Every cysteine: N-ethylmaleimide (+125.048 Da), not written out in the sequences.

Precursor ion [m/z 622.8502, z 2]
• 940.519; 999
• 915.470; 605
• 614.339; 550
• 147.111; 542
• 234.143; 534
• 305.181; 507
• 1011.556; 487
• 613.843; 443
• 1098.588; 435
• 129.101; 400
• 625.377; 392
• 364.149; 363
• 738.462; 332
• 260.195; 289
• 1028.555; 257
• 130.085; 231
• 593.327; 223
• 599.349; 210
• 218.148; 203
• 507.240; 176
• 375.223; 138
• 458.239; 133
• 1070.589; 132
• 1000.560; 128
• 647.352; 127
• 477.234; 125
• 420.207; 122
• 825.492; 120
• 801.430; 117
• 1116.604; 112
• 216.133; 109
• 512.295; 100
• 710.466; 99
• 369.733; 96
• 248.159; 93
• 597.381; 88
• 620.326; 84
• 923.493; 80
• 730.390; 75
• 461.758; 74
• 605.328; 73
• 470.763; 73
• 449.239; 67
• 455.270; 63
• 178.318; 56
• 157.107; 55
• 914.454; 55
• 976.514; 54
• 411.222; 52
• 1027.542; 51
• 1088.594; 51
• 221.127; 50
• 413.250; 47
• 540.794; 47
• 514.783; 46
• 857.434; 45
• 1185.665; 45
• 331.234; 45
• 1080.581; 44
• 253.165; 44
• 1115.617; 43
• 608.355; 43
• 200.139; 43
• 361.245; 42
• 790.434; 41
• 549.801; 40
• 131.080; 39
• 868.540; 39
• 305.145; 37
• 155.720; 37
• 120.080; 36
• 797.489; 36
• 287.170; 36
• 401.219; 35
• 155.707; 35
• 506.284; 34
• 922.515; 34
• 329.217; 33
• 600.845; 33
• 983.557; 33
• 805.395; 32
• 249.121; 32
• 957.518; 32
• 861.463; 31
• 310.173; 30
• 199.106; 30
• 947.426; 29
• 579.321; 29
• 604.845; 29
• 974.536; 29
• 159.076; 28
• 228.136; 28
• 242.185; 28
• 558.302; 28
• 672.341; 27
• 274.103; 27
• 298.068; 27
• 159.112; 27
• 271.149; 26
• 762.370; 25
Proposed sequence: RNLAGLLSDASK (0.99)
PTMs: none; Chemical formula: C52H93N17O18; Cleavages seen: 11 of 11; Order taken from the database: none
Identified fragments: y_1-H2O (129.101) | y_1-NH3 (130.085) | AS-CO internal (131.080) | y_1 (147.111) | AS internal (159.076) | NL-CO internal (200.139) | y_2-H2O (216.133) | NL internal (228.136) | y_2 (234.143) | b_2 (271.149) | SDA internal (274.103) | y_3-H2O (287.170) | y_3 (305.181) | b_7++ (369.733) | b_8++ (413.250) | y_4 (420.207) | b_4 (455.270) | b_9-H2O++ (461.758) | b_9++ (470.763) | b_10++ (506.284) | y_5 (507.240) | b_5 (512.295) | b_11-H2O++ (540.794) | b_11++ (549.801) | a_6 (597.381) | b_6-NH3 (608.355) | precursor-H2O++ (613.843) | precursor-NH3++ (614.339) | y_6 (620.326) | b_6 (625.377) | a_7 (710.466) | b_7 (738.462) | y_8 (790.434) | b_8 (825.492) | y_9 (861.463) | b_9-H2O (922.515) | b_9-NH3 (923.493) | b_9 (940.519) | y_10-NH3 (957.518) | a_10 (983.557) | b_10 (1011.556) | y_11-H2O (1070.589) | b_11-H2O (1080.581) | y_11 (1088.594) | b_11 (1098.588)

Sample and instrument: The study's record names Yarrowia lipolytica and Rhodotorula toruloides. The sample: strain: IFO0880; material: cells; method: label-free data-dependent acquisition, Orbitrap Fusion Lumos. The protease here was trypsin. Peptide fragmentation: HCD.